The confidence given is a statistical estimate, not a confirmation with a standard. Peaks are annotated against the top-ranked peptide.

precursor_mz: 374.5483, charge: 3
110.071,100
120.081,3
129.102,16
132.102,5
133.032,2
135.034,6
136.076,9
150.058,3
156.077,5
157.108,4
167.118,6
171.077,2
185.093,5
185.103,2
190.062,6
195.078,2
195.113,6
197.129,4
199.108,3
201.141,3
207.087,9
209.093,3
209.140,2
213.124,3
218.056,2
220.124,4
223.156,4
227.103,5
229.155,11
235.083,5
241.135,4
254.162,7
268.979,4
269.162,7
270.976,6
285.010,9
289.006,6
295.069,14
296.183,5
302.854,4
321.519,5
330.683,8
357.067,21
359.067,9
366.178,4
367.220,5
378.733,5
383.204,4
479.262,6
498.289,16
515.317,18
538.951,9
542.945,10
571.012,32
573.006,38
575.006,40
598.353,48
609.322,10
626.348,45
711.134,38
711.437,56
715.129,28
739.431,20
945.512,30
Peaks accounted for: y1 = 132.102 | y2 = 269.162 | y3 = 383.204 | b2^2+ = 157.108 | b4 = 498.289 | b5 = 626.348 | b6 = 739.431 | y3-NH3 = 366.178 | y4-NH3 = 479.262 | b2-NH3 = 296.183 | b3-NH3 = 367.220 | b4-NH3^2+ = 241.135 | b5-NH3 = 609.322 | a5 = 598.353 | a6 = 711.437 | Imm-H = 110.071
Proposed sequence: RRANQINHI (99%)
Formula: C46H80N20O13 | Calculated monoisotopic mass: 1120.6214 Da | Bond coverage: 6 of 8 | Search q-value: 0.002

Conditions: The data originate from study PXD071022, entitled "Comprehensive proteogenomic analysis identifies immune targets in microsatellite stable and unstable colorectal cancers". Sample species: Homo sapiens. Experimental condition: material: primary tumor tissue (large intestine); clinical group: colorectal adenocarcinoma; extract: HLA class I peptides (W6/32 immunoprecipitation). Digestion protocol: none (no protease). The experiment used Orbitrap Ascend as its mass spectrometer.